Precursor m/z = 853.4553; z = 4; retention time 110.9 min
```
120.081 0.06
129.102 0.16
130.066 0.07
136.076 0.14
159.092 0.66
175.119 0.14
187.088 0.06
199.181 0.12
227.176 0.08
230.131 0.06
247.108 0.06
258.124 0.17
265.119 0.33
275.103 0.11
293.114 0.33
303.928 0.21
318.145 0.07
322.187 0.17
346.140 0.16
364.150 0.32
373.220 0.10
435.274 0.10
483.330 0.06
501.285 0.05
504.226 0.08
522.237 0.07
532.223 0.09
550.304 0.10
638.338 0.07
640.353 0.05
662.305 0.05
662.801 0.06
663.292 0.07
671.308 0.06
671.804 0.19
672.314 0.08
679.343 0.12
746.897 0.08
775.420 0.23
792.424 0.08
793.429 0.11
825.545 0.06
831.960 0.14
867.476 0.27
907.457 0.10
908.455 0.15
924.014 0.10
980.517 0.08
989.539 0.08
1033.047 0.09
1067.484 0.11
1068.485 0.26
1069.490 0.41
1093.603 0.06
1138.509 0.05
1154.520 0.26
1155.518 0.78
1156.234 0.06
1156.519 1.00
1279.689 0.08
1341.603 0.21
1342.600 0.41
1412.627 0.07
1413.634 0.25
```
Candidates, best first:
1. ILKQPATQSDTYSMLALGNVWLQTLHQPTR (secure, 99%)
Chemical formula: C152H244N42O45S; Bond coverage: 16 of 29; Protein: RNA polymerase-associated protein CTR9 homolog (Ctr9, Q62018); Protein positions: 591-620; Organism: Mus musculus; Observed mass: 3409.792 Da; Residues the ladder does not order: K3-Q4, P5-Y12, N19-V20, Q23-L25, P28-T29
Peak annotations:
136.076 immonium Y
159.092 immonium W
175.119 y1
199.181 a2
227.176 b2
373.220 y3
483.330 b4
501.285 y4
638.338 y5
640.353 y10++
746.897 y12++
775.420 y13++
831.960 y14++
867.476 y15++
924.014 y16++
980.517 y8
989.539 y17++
1033.047 y18++
1093.603 y9
1279.689 y10
Likely interfering peptide: EYAWSC[Carbamidomethyl]DLEDIFR/2 at m/z 852.37, with b2 293.114, y2 322.187, b3 364.150, y3 435.274, y5 679.343, y6 792.424, y7 907.457, y8 1067.484, y9 1154.520

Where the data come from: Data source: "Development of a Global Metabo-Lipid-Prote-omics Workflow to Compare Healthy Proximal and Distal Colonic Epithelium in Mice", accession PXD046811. The analysed material came from Mus musculus. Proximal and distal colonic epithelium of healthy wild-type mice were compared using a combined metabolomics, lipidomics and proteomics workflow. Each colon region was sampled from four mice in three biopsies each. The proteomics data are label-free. Experimental condition: genotype: wild type; health: healthy. Digested with trypsin. Acquisition details: instrument Q Exactive HF-X, fragmentation HCD.